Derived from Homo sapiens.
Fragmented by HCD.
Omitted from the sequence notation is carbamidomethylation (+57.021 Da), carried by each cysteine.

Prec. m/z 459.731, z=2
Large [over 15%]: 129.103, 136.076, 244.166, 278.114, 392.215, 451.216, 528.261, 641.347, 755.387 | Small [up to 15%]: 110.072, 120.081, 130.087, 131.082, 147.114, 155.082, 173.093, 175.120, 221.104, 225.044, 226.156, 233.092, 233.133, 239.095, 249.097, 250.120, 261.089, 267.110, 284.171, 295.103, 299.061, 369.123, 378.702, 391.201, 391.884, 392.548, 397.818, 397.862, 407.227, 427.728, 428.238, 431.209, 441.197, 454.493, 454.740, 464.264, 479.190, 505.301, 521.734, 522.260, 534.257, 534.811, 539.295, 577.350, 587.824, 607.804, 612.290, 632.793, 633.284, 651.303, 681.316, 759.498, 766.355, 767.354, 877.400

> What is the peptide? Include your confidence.
YNLPM[+15.9949]HK, probability 99%

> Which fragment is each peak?
110.07: imm H, 129.10: y1-H2O, 130.09: y1-NH3, 136.08: imm Y, 147.11: y1, 250.12: a2, 261.09: b2-NH3, 278.11: b2, 284.17: y2, 391.20: b3, 427.73: precursor-CH4SO^2, 431.21: y3, 451.22: precursor-NH3^2, 464.26: y4-CH4SO, 528.26: y4, 577.35: y5-CH4SO, 641.35: y5, 755.39: y6

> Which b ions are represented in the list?
b2 and b3.